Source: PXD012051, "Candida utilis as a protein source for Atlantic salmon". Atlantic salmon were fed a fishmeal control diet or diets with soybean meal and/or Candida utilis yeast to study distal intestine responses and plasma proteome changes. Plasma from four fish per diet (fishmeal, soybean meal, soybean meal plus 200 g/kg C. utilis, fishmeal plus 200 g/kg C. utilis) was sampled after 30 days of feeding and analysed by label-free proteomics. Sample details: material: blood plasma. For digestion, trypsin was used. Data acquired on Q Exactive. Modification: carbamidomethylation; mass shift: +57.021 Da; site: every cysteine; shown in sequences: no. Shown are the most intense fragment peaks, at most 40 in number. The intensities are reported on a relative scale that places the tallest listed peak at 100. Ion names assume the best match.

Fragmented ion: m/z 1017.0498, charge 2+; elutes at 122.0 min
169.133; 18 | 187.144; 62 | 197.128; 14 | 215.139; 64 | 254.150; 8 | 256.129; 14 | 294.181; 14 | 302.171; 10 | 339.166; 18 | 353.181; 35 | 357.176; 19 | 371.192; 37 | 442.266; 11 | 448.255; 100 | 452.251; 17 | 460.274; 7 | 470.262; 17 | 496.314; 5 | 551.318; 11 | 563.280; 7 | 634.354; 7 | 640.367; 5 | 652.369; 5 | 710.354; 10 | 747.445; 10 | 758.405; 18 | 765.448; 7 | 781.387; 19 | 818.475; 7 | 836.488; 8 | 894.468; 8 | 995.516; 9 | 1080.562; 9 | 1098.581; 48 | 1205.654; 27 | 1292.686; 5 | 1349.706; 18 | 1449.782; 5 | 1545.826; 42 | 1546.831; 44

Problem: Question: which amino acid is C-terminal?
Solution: The residue is lysine (K).

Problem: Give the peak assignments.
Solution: y(2) at 294.181, y(4) at 448.255, y(5) at 563.280, y(6) at 710.354, y(7) at 781.387, y(8) at 894.468, y(9) at 995.516, y(11) at 1205.654, y(12) at 1292.686, y(13) at 1349.706, y(15) at 1545.826, b(2) at 215.139, b(3) at 302.171, b(2)-H2O at 197.128, b(4)-H2O at 371.192, b(5)-H2O at 470.262, a(2) at 187.144, internal PVG at 254.150, internal PLTLA at 496.314, internal PVGSPL at 551.318, y(15) iso1 at 1546.831

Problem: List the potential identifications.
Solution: TISSVPVGSPLTLAFDPGFK [99%]

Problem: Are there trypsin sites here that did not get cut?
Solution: None present.